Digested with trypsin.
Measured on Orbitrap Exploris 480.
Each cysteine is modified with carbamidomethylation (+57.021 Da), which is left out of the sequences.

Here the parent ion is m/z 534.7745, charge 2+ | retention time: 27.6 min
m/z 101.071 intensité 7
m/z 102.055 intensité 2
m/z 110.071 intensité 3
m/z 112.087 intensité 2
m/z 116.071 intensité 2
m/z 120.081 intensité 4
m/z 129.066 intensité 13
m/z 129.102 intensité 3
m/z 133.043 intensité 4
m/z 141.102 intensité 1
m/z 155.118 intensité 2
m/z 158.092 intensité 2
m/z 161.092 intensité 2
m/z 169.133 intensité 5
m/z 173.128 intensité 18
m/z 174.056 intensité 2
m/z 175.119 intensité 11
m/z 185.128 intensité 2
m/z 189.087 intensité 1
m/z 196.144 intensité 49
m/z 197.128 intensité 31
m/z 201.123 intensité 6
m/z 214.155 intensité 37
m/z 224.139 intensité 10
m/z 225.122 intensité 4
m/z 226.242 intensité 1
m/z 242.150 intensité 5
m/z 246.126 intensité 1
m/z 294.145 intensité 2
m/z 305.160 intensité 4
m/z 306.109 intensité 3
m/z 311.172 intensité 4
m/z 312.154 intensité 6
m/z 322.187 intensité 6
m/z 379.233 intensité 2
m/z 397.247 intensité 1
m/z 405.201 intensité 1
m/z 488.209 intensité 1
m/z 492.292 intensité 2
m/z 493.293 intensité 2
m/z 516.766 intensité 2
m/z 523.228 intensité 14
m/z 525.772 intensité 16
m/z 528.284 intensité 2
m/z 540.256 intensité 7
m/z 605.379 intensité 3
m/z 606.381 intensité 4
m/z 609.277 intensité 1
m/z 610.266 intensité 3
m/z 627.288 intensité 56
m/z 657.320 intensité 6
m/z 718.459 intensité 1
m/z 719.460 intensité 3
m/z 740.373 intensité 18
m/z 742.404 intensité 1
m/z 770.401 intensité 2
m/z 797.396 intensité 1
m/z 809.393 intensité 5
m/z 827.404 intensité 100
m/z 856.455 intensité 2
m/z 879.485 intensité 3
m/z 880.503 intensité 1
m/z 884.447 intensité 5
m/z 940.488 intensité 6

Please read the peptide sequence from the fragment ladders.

For precursor m/z 534.7745 and charge 2+: neutral mass 1067.534 Da.

y series, read from the C-terminus, beginning at water plus a proton (19.018):
y1 175.119: +156.101 = R
y2 322.187: +147.068 = F
y(n) 540.256: +218.069 = possibly A + M(+15.99), or M + S (order not shown)
y(n) 627.288: +87.032 = S
y(n) 740.373: +113.085 = L/I
y(n) 827.404: +87.031 = S
y(n) 940.488: +113.084 = L/I
Difference between MH+ and the last y ion: 128.05 = Q

These singly charged ions give only part of the sequence: QLSLS<gap 218.069>FR. I and L are not distinguished.

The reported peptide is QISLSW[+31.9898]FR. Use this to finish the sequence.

218.069 Da is W[+31.9898], whose residues add up to 218.069.
Whole peptide: calculated 1067.540 Da, measured 1067.534.

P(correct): 0.90
Ion assignments: 101.071 -> a1, 112.087 -> imm R-NH3, 120.081 -> imm F, 158.092 -> y1-NH3, 173.128 -> int IS-CO, 175.119 -> y1, 201.123 -> int IS, 214.155 -> a2, 224.139 -> b2-H2O, 225.122 -> b2-NH3, 242.150 -> b2, 305.160 -> y2-NH3, 306.109 -> int SW[+31.9898], 311.172 -> b3-H2O, 312.154 -> b3-NH3, 322.187 -> y2, 405.201 -> y6-H2O²⁺, 523.228 -> y3-NH3, 525.772 -> prec-H2O²⁺, 540.256 -> y3, 609.277 -> y4-H2O, 610.266 -> y4-NH3, 627.288 -> y4, 740.373 -> y5, 809.393 -> y6-H2O, 827.404 -> y6, 940.488 -> y7